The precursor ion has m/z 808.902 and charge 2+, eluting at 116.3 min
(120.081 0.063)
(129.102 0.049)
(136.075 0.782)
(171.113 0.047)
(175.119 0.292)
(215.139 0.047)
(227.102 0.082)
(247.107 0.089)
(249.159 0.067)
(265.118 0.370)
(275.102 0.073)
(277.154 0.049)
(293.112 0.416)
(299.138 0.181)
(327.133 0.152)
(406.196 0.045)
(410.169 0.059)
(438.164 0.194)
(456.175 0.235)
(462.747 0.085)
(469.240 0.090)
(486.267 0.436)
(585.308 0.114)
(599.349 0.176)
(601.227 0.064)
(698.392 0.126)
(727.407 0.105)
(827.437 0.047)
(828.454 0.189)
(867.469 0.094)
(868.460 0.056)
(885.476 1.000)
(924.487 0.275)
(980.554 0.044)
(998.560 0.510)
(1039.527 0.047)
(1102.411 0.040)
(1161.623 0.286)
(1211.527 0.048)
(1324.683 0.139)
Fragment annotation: y1 (175.119), y4 (486.267), y5 (599.349), y6 (727.407), y7 (828.454), y8 (885.476), y9 (998.560), y10 (1161.623), y11 (1324.683), b2 (293.112), b3 (456.175), y4-NH3 (469.240), y8-H2O (867.469), y9-H2O (980.554), b2-H2O (275.102), b3-H2O (438.164), b4-H2O (601.227), a2 (265.118), internal-LG (171.113), internal-YL-CO (249.159), internal-YL (277.154), internal-YY-CO (299.138), internal-YY (327.133), Y immonium (136.075)
Ranking:
* EYYYLGTQLPVDR, probability 0.99
Modifications: none | Molecular formula: C75H109N17O23 | Explained intensity: 82% | Cleavages seen: 9 of 12 | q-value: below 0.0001 | Taxon: Saccharomyces cerevisiae | Residues whose order the peaks leave open: E1-Y2, P10-D12

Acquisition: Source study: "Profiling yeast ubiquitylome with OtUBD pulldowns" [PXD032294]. The material is from Saccharomyces cerevisiae. Sample conditions: material: whole cell lysate, affinity pulldown eluate; medium: YPD; time: mid-exponential phase. The protease used was trypsin. MS/MS acquired on Q Exactive.